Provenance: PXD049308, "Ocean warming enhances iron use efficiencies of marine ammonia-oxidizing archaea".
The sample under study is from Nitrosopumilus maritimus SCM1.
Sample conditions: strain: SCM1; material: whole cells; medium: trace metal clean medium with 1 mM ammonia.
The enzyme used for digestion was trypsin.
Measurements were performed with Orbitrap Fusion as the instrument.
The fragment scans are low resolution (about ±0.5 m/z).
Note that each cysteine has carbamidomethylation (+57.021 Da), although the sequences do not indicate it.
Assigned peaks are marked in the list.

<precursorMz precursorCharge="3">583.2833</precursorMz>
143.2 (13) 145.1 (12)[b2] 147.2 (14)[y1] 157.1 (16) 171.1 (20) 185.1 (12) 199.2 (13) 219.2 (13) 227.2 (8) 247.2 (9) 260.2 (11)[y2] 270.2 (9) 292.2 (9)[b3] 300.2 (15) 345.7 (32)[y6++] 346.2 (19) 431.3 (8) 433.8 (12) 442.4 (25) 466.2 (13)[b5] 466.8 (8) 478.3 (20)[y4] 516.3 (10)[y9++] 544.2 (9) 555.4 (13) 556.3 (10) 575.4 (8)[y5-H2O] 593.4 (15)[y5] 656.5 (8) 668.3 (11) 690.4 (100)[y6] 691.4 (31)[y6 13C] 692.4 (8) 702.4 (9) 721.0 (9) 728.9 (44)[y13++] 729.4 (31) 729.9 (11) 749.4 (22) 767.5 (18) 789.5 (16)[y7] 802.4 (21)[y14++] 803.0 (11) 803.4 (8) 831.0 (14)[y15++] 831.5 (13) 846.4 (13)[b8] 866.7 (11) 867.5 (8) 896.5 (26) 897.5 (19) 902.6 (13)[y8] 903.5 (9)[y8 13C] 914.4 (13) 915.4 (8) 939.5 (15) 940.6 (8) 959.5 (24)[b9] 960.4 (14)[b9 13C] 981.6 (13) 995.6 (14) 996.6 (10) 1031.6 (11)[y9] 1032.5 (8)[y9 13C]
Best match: SGFSSNHELVPDSMLK
Confidence: 99%
Formula: C75H118N20O26S
Theoretical neutral mass: 1746.8247 Da
Precursor error: +1.9 ppm
Matched intensity: 46%
Bonds covered: 12 of 15
Protein match: Luciferase family protein (Nmar_0842, A9A5M7)
Order taken from the database: N6-H7, S13-M14